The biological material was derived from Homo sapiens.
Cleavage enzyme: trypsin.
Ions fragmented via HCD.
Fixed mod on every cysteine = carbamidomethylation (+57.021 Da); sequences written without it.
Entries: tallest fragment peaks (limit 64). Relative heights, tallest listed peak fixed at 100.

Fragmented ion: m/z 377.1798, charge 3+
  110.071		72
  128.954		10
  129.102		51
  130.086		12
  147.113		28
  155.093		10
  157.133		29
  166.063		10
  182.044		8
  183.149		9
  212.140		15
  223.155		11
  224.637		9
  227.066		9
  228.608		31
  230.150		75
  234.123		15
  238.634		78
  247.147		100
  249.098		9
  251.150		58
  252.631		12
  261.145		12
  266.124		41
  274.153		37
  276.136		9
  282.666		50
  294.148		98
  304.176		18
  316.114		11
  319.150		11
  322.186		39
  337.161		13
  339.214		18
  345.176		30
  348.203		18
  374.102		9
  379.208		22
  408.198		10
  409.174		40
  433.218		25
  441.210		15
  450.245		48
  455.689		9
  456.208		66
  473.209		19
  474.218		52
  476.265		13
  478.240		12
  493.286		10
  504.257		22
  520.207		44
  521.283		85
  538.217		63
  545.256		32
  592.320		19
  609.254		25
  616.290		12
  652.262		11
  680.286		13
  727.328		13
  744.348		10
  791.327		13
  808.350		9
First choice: ALHQAAEDM[Oxidation]K
Probability: 0.99
Alternative assignments: -
Calculated monoisotopic mass: 1128.5234 Da
From protein: Fatty acid desaturase 3 (FADS3, Q9Y5Q0)
Order taken from the database: A1-L2
Annotation: 294.148 [y2], 521.283 [b5], 230.150 [y2-CH4SO], 110.071 [Imm-H], 538.217 [y4], 251.150 [int LH], 474.218 [y4-CH4SO], 129.102 [y1-H2O], 450.245 [b4], 520.207 [y4-H2O], 266.124 [int HQ], 409.174 [y3], 322.186 [b3], 545.256 [y5-CH4SO], 345.176 [y3-CH4SO], 157.133 [a2], 147.113 [y1], 433.218 [b4-NH3], 609.254 [y5], 504.257 [b5-NH3], 379.208 [int LHQ], 473.209 [y8++], 592.320 [b6], 304.176 [b3-H2O], 441.210 [y8-CH4SO++], 337.161 [int HQA], 791.327 [y7-NH3], 680.286 [y6], 130.086 [y1-NH3], 252.631 [b5-NH3++], 261.145 [b5++], 616.290 [y6-CH4SO], 223.155 [int LH-CO], 316.114 [int AED], 493.286 [a5], 408.198 [int HQAA], 744.348 [y7-CH4SO], 808.350 [y7], 276.136 [y2-H2O]